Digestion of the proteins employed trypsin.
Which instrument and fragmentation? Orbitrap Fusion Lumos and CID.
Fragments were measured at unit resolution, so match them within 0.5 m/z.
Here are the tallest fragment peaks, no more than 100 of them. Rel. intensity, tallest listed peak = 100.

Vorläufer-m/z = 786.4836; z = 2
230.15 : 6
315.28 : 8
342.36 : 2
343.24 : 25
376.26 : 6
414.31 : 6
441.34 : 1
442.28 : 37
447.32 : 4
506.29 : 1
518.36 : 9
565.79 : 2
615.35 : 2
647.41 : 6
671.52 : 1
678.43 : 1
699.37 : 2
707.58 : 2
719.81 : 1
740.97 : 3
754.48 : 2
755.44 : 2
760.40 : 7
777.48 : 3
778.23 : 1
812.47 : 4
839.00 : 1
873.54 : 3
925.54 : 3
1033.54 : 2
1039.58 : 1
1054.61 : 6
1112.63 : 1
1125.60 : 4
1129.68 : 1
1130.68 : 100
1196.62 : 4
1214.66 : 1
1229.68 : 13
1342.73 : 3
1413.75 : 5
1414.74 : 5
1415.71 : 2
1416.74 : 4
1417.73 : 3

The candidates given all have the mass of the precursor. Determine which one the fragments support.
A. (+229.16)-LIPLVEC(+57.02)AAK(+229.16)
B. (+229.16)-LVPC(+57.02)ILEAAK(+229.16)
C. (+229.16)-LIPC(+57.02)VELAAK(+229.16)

B, namely (+229.16)-LVPC(+57.02)ILEAAK(+229.16).

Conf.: confident, 99%
Peak assignments:
315.28: a1+
343.24: b1+
376.26: y1+
414.31: a2+
442.28: b2+
447.32: y2+
518.36: y3+
615.35: y9++
647.41: y4+
699.37: b4+
760.40: y5+
777.48: prec-H2O++
812.47: b5+
873.54: y6+
925.54: b6+
1054.61: b7+
1112.63: y8-H2O+
1125.60: b8+
1130.68: y8+
1196.62: b9+
1229.68: y9+